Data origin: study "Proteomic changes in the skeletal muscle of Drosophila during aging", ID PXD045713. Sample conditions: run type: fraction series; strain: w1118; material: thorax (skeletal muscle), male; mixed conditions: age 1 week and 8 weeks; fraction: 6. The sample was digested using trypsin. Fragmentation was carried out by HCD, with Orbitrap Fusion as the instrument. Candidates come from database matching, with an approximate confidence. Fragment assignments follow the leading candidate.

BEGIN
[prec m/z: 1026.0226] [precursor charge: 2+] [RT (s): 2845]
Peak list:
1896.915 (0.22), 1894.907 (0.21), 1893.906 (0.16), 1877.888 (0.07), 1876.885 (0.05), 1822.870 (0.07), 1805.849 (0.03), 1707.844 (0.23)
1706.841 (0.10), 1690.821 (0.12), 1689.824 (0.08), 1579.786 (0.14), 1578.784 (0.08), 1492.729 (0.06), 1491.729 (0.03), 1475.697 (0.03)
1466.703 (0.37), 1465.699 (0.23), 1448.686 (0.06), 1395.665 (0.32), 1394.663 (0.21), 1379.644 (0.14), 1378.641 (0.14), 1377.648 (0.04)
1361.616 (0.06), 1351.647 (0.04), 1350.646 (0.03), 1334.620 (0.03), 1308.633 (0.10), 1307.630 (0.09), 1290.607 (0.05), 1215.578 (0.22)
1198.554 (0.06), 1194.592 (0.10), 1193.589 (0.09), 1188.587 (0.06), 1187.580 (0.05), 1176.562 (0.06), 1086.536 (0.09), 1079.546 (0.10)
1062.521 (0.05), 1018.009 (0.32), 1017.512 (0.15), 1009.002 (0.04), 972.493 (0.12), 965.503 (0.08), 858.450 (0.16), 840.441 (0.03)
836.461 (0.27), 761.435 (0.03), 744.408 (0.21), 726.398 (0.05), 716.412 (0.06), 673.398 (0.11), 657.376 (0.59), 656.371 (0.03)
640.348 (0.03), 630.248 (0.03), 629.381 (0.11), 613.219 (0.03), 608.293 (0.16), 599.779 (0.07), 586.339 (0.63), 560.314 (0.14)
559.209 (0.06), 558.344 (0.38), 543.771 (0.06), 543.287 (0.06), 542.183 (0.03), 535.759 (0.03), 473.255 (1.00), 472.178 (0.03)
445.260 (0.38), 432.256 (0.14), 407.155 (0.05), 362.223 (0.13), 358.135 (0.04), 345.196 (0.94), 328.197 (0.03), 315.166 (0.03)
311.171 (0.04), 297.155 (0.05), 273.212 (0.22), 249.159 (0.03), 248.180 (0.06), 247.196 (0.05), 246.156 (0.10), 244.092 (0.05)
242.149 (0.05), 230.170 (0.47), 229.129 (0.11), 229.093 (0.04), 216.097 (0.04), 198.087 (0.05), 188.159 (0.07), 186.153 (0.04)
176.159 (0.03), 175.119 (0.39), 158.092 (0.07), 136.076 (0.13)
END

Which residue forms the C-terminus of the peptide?
R, that is, arginine.

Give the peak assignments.
473.255: b2, 345.196: b1, 586.339: b3, 657.376: b4, 230.170: cleaved tag, 175.119: y1, 445.260: a2, 558.344: a3, 1466.703: y13 isotope, 1018.009: parent-NH3 2+ isotope, 1395.665: y12 isotope, 836.461: y7, 1465.699: y13, 1215.578: b9, 744.408: b5, 1394.663: y12, 858.450: b6, 1017.512: parent-NH3 2+, 1379.644: b10 isotope, 1378.641: b10, 432.256: y4, 560.314: y5, 1579.786: y14 isotope, 136.076: immonium Y, 972.493: b7, 673.398: y6, 629.381: a4, 229.129: y2-NH3, 1079.546: y9, 1308.633: y11 isotope, 246.156: y2, 1194.592: y10 isotope, 1086.536: b8, 1307.630: y11, 1193.589: y10, 1578.784: y14, 965.503: y8, 158.092: y1-NH3, 543.287: y5-NH3, 1361.616: b10-NH3, 1198.554: b9-NH3, 1448.686: y13-NH3, 716.412: a5, 1176.562: y10-NH3, 1188.587: a9 isotope, 407.155: int NEY, 244.092: int NE, 242.149: int QL, 198.087: int QS-H2O, 1187.580: a9, 1290.607: y11-NH3, 1062.521: y9-NH3, 297.155: int QSV-H2O, 726.398: b5-H2O, 216.097: int QS, 229.093: int NN, 358.135: int NNE, 1351.647: a10 isotope, 1377.648: y12-NH3, 840.441: b6-H2O, 1350.646: a10, 472.178: int NNNE, 328.197: y3-NH3, 656.371: y6-NH3, 315.166: int QSV, 1491.729: b11, 640.348: b4-NH3

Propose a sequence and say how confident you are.
[TMT6plex]-DQLASNNNEYIQSVAR
ID confidence: 99%
Not ruled out: none close

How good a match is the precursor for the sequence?
Compared with the calculated m/z (1026.0214), the error amounts to +1.2 ppm.

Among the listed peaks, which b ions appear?
b1, b2, b3, b4, b5, b6, b7, b8, b9, b10 and b11.

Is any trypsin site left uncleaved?
No site was missed.